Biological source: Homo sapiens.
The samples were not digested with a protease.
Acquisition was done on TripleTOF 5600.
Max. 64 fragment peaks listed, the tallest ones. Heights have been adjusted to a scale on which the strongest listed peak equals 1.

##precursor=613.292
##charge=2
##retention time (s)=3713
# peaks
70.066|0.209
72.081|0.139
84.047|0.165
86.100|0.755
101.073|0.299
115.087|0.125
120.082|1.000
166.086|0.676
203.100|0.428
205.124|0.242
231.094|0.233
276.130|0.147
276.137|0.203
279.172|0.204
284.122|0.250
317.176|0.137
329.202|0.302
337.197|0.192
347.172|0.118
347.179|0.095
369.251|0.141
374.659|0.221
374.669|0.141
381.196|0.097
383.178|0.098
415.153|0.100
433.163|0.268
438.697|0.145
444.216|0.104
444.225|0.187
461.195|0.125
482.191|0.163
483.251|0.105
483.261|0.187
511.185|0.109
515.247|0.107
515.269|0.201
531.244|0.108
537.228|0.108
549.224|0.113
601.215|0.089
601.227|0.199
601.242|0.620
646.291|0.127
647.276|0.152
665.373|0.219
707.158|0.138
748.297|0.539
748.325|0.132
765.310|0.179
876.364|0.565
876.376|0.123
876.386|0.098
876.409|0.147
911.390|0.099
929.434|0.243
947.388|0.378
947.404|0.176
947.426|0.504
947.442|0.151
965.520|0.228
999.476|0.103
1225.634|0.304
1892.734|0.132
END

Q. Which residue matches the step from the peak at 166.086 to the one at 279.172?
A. Gap 113.086: leucine or isoleucine (L/I), residue mass 113.084.

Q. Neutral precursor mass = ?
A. By the relation M = (m/z − 1.00728) × 2, M is 1224.569 Da.

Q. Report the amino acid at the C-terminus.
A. The residue is phenylalanine (F).

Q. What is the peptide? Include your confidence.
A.
- TESDPAFQALF (confidence 0.99)

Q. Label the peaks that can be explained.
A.
- 120.082: imm(F)
- 166.086: y(1)
- 601.242: b(6)
- 203.100: a(2)
- 433.163: b(4)
- 284.122: internal-DPA
- 231.094: b(2)
- 70.066: imm(P)
- 279.172: y(2)
- 444.225: internal-PAFQ
- 947.404: b(9)
- 748.325: b(7)
- 876.376: b(8)
- 347.172: internal-AFQ
- 415.153: b(4)-H2O

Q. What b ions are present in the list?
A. b2, b4, b6, b7, b8 and b9.

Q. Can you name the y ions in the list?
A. y1 and y2.

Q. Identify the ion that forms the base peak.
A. m/z 120.082: imm(F), the immonium ion of phenylalanine.